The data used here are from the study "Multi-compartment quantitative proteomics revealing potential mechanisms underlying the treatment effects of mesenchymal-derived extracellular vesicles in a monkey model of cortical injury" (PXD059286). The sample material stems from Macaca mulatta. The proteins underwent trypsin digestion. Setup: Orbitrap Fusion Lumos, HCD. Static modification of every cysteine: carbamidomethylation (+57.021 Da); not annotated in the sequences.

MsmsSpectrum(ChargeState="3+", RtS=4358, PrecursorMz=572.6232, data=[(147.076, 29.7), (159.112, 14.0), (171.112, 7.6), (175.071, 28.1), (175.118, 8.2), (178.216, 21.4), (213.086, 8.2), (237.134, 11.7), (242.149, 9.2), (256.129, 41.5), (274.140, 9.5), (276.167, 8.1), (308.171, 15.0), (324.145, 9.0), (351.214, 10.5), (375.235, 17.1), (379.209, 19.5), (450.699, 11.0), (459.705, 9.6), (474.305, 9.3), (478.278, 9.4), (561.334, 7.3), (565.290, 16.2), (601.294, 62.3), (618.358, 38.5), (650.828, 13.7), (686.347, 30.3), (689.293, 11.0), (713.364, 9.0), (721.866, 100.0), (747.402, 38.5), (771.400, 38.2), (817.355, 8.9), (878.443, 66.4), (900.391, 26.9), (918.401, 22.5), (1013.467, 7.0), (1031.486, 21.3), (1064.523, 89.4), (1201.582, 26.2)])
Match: SSVAAVHWMEGSVVTR, probability 99%
PTMs: none | Elemental formula: C74H118N22O23S | Mass error: +1.0 ppm | Explained intensity: 78% | Residues the ladder does not order: none
Ions assigned: 147.076 a2, 171.112 internal-VA, 175.071 b2, 175.118 y1, 237.134 internal-VH, 242.149 internal-VAA, 256.129 b3-18, 274.140 b3, 276.167 y2, 308.171 internal-AVH, 324.145 internal-HW, 375.235 y3, 379.209 internal-AAVH, 474.305 y4, 561.334 y5, 601.294 y10^2, 618.358 y6, 650.828 y11^2, 686.347 y12^2, 721.866 y13^2, 747.402 y7, 771.400 y14^2, 878.443 y8, 1064.523 y9, 1201.582 y10